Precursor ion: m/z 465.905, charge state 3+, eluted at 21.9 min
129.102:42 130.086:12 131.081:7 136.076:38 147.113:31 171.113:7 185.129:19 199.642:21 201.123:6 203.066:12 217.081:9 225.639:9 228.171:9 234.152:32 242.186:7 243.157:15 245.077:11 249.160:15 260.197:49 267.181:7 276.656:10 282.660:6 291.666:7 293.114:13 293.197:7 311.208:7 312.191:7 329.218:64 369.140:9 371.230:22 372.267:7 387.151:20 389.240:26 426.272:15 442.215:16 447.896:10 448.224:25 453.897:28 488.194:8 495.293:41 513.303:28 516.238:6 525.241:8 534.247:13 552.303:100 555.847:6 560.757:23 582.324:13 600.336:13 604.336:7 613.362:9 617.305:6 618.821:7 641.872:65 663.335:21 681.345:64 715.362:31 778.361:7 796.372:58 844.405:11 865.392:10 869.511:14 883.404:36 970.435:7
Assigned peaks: 147.113 is y1 +K; 260.197 is y2 +L; 389.240 is y3 +E; 552.303 is y4 +Y; 276.656 is y4^2; 681.345 is y5 +E; 796.372 is y6 +D; 883.404 is y7 +S; 970.435 is y8 +S; 534.247 is y9^2 +P; 228.171 is b2 +KV; 329.218 is b3 +T; 426.272 is b4 +P; 513.303 is b5 +S; 600.336 is b6 +S; 715.362 is b7 +D; 844.405 is b8 +E; 129.102 is y1-18; 130.086 is y1-17; 242.186 is y2-18; 371.230 is y3-18; 663.335 is y5-18; 778.361 is y6-18; 865.392 is y7-18; 525.241 is y9-18^2; 311.208 is b3-18; 312.191 is b3-17; 495.293 is b5-18; 582.324 is b6-18; 291.666 is b6-18^2; 201.123 is internal-VT; 203.066 is internal-SD; 217.081 is internal-DE-28; 245.077 is internal-DE; 293.114 is internal-EY; 387.151 is internal-PSSD; 136.076 is Y immonium
Ranking:
  KVTPSSDEYELK [confident]
Mods: none
Neutral mass: 1394.693 Da
Residues the ladder does not order: K1-V2

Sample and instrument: The sample: run type: standard. Acquired with HCD fragmentation. The sample consists of synthetic peptides.